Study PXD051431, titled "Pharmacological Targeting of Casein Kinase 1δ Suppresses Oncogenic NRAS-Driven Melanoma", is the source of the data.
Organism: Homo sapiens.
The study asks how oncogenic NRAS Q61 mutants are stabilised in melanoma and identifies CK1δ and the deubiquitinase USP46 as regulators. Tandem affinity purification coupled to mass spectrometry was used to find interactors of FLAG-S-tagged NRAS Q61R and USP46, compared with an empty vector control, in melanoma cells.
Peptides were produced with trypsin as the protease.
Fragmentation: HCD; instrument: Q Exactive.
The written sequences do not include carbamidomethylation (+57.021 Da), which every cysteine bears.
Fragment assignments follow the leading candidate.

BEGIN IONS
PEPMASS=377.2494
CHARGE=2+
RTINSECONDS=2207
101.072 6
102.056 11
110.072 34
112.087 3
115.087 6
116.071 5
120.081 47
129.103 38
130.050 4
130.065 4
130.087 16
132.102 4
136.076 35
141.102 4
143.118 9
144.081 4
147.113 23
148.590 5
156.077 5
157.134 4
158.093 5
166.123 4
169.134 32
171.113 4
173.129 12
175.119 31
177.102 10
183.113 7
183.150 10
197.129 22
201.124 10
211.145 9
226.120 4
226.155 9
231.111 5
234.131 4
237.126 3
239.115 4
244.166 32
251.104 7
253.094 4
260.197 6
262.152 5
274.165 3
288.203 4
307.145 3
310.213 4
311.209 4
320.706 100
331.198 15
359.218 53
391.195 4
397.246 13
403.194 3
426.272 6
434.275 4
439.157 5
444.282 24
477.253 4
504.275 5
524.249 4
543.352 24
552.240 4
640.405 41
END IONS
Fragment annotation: 147.113: y1, 244.166: y2, 331.198: y3, 444.282: y4, 543.352: y5, 640.405: y6, 320.706: y6++, 211.145: b2, 310.213: b3, 129.103: y1-H2O, 130.087: y1-NH3, 226.155: y2-H2O, 426.272: y4-H2O, 183.150: a2, 397.246: PVLS internal
What it could be: {"IPVLSPK": "confident, 99%"}
Precursor error: +6.1 ppm
Share of listed intensity explained: 44%
Bond coverage: 6 of 6
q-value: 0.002
From protein: Zinc finger CCCH domain-containing protein 14 (ZC3H14, Q6PJT7)
Residues: 661-667
Protein's organism: Homo sapiens
Observed mass: 752.484 Da
Order not fixed by the main ion series: none